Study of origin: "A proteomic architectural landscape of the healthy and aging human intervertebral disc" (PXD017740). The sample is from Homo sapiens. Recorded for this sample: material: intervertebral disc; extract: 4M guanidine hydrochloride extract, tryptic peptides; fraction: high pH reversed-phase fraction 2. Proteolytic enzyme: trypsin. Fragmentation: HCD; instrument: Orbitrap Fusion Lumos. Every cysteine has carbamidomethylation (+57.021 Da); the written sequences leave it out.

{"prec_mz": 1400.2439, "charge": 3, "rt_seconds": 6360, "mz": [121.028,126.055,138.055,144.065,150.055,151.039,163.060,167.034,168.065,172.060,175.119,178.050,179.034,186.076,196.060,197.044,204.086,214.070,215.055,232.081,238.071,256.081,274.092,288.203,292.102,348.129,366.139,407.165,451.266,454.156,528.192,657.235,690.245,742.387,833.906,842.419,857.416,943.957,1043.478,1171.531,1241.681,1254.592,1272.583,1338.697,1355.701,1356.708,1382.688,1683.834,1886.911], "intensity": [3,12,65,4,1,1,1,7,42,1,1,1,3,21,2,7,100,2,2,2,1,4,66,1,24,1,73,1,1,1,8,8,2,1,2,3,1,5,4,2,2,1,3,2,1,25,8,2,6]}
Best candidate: LANLTQGEDQYYLR carrying about 2515 Da of N-glycan of unsettled composition, probability 0.90
Precursor neutral mass: 4197.710 Da
Identified fragments: 175.119 y1; 288.203 y2; 451.266 y3; 742.387 y5; 857.416 y6; 1043.478 y8; 1171.531 y9; 1272.583 y10; 138.055 HexNAc fragment; 144.065 HexNAc fragment; 168.065 HexNAc-2H2O; 186.076 HexNAc-H2O; 204.086 HexNAc; 366.139 HexHexNAc; 528.192 Hex2HexNAc; 842.419 Y0++; 943.957 Y1++; 1683.834 Y0; 1886.911 Y1